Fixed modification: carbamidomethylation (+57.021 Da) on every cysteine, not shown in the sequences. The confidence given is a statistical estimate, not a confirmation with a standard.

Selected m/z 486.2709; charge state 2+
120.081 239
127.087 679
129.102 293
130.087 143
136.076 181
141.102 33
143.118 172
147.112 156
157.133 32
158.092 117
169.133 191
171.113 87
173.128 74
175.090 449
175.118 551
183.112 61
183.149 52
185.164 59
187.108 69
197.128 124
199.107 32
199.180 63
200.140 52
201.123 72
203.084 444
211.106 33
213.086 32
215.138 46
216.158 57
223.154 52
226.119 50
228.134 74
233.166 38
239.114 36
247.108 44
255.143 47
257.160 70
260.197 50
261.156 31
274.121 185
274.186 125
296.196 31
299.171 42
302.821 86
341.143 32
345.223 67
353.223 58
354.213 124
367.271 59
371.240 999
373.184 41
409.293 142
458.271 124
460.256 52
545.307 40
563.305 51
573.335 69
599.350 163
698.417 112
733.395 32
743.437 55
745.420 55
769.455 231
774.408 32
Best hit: AMAVIDPVR
Certainty: 0.99
PTMs: none | Calculated monoisotopic mass: 970.5270 Da | Precursor error: +0.3 ppm | Bonds covered: 6 of 8 | From protein: Glutamine--tRNA ligase (glnS, B4EV71) | Residues: 343-351 | Taxon: Proteus mirabilis | Order not fixed by the main ion series: A1-M2, I5-D6
What each peak is: y1 175.118 | y2 274.186 | y3 371.240 | y5 599.350 | y6 698.417 | y7 769.455 | b2 203.084 | b3 274.121 | y1-NH3 158.092 | y2-NH3 257.160 | y3-NH3 354.213 | a2 175.090 | internal AV-CO 143.118 | internal PV-CO 169.133 | internal AV 171.113 | internal PV 197.128 | internal DP 213.086

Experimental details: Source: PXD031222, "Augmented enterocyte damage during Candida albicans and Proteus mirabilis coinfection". Species listed for the study: Candida albicans and Proteus mirabilis HI4320. Recorded for this sample: strain: HI4320; medium: KBM cell culture medium; treatment: none (unconditioned medium); time: 5 h. Cleaved with trypsin. Spectra were acquired on Q Exactive HF.